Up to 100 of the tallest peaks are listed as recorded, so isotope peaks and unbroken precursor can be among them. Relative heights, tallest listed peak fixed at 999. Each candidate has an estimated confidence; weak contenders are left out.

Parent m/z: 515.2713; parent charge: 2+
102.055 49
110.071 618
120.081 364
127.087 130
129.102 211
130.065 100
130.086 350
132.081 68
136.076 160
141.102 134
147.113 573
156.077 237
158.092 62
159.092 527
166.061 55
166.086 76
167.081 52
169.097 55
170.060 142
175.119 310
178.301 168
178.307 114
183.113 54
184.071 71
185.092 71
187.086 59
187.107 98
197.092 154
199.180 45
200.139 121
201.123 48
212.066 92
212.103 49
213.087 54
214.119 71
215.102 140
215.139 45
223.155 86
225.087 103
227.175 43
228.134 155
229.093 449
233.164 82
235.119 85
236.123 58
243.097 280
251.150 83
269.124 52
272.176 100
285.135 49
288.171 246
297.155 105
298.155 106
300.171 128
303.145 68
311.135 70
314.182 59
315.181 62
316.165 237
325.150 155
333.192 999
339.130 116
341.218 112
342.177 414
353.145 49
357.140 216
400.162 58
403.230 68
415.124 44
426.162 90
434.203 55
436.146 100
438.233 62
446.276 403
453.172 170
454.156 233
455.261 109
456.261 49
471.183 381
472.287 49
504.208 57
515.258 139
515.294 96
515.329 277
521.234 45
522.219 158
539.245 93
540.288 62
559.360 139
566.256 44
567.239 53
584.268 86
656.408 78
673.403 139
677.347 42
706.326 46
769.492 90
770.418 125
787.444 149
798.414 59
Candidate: (fo)-DVNNILWK (fair, 70%); something else (speculative, 30%)
Observed mass: 1028.528 Da
Fragment matches: y1 (147.11), y2 (333.19), y3 (446.28), y4 (559.36), y5 (673.40), y6 (787.44), b2 (243.10), b3 (357.14), b4 (471.18), b5 (584.27), y1-H2O (129.10), y1-NH3 (130.09), y2-H2O (315.18), y2-NH3 (316.17), y6-NH3 (770.42), b2-H2O (225.09), b3-H2O (339.13), b4-H2O (453.17), b4-NH3 (454.16), b5-H2O (566.26), b5-NH3 (567.24), a2 (215.10), int. NIL (341.22), int. NNI (342.18), int. NNIL (455.26), immonium W (159.09), int. NNIL isotope (456.26)

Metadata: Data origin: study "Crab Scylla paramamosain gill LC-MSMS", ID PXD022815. The analysed material came from Scylla paramamosain. Proteins were proteolysed with trypsin. Recorded with HCD fragmentation (instrument: Orbitrap Fusion Lumos).